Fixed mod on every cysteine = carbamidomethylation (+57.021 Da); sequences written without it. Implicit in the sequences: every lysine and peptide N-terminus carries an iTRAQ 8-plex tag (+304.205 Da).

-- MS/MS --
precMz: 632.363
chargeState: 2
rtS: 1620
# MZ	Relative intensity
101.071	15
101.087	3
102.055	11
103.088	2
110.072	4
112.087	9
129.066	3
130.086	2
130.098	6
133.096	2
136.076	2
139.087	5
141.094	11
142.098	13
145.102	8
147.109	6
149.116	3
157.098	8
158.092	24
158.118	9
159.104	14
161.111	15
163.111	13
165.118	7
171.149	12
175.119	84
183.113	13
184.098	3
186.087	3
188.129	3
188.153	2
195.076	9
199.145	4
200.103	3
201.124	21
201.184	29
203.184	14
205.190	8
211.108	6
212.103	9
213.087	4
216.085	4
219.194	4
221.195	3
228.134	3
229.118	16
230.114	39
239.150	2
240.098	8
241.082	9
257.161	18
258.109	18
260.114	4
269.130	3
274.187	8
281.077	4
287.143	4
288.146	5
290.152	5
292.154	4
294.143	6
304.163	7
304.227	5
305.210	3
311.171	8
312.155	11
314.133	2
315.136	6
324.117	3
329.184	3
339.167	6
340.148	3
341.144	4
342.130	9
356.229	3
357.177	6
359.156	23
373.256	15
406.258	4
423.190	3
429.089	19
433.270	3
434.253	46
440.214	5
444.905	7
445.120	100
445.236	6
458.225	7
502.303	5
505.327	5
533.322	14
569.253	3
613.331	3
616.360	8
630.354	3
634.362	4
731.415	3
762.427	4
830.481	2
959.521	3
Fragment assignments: 175.119 y1 | 274.187 y2 | 373.256 y3 | 502.303 y4 | 630.354 y5 | 731.415 y6 | 830.481 y7 | 434.253 b1 | 533.322 b2 | 634.362 b3 | 762.427 b4 | 158.092 y1-NH3 | 257.161 y2-NH3 | 356.229 y3-NH3 | 613.331 y5-NH3 | 616.360 b3-H2O | 406.258 a1 | 505.327 a2 | 311.171 int(VTQ-H2O) | 329.184 int(VTQ) | 339.167 int(QEV-H2O) | 341.144 int(TQE-H2O) | 357.177 int(QEV) | 359.156 int(TQE) | 458.225 int(VTQE) | 101.071 Q immonium | 102.055 E immonium | 112.087 R-NH3 immonium | 305.210 whole tag
Shortlist:
1. EVTQEVVR: 0.99
Mods: only the fixed ones | Elemental formula: C47[13C]7H94N15[15N]O18 | Theoretical neutral mass: 1262.7137 Da | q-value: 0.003 | Measured neutral mass: 1262.711 Da

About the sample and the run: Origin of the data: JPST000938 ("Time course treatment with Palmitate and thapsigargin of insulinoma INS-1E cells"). The sample was taken from Rattus rattus. Experimental condition: material: INS-1E insulinoma cells; strain: INS-1E. Proteolysis: trypsin. The instrument was LTQ Orbitrap Velos, and the fragmentation method was HCD.